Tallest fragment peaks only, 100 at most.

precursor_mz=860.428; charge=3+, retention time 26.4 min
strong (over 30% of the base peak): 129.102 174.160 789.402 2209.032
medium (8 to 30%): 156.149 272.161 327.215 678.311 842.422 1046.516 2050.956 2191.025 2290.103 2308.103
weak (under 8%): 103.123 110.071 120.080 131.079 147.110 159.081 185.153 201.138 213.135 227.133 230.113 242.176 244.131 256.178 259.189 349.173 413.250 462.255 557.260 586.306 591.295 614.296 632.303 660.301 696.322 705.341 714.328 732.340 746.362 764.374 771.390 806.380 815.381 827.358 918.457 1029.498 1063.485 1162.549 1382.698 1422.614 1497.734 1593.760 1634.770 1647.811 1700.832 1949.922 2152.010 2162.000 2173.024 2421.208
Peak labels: 147.110 = y_1, 349.173 = y_3, 462.255 = y_4, 591.295 = y_5, 705.341 = y_6, 918.457 = y_8, 1382.698 = y_12, 1497.734 = y_13, 1634.770 = y_14, 1949.922 = y_17, 2050.956 = y_18, 2152.010 = y_19, 2209.032 = y_20, 2308.103 = y_21, 2421.208 = y_22, 272.161 = b_3, 129.102 = y_1-H2O, 244.131 = y_2-H2O, 1029.498 = y_9-H2O, 2191.025 = y_20-H2O, 2290.103 = y_21-H2O, 110.071 = H immonium
Peptide: SAIVGTTSEVHDHVVENVNELSDK - 99%
Molecular formula: C108H175N31O42
Share of listed intensity explained: 48%
Bonds covered: 15 of 23
Residues whose order the peaks leave open: S1-A2, S8-V10, H13-E16, N17-V18, S22-D23

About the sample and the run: Proteins were cut into peptides with trypsin.